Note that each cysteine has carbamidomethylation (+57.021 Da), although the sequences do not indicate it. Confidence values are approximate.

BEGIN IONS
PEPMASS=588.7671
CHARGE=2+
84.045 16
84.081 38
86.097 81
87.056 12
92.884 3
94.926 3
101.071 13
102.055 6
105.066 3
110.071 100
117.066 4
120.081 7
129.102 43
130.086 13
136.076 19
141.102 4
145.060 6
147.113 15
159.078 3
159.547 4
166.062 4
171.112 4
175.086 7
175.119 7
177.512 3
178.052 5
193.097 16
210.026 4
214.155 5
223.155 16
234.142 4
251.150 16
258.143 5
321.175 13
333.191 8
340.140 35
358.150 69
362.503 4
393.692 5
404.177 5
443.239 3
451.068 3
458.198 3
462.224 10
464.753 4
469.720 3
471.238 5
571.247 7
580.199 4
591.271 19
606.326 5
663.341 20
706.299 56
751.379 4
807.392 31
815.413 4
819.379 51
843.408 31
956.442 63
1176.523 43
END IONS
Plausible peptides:
1) GYHLN[+0.9840]EEGTR (prob. 0.99)
Share of listed intensity explained: 65%; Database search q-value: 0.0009; Protein: Fibulin-1 (FBLN1, P23142); Protein positions: 344-353; Species: Homo sapiens; Neutral mass: 1175.520 Da
Peaks accounted for: 84.045 immonium E-H2O; 86.097 immonium L/I; 102.055 immonium E; 110.071 immonium H; 136.076 immonium Y; 159.078 internal GT; 175.119 y1; 193.097 a2; 223.155 internal HL-CO; 251.150 internal HL; 333.191 y3; 340.140 b3-H2O; 358.150 b3; 443.239 a4; 462.224 y4; 469.720 y8-H2O²⁺; 471.238 b4; 591.271 y5; 706.299 y6; 819.379 y7; 956.442 y8; 1176.523 precursor

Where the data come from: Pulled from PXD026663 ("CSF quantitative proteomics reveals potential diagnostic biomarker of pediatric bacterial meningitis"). The sample material stems from Homo sapiens. Experimental condition: material: cerebrospinal fluid. Protein cleavage by trypsin. Acquisition instrument: Q Exactive. Peaks come from MaxQuant's processed lists, in which most multiply charged fragments are given as 1+.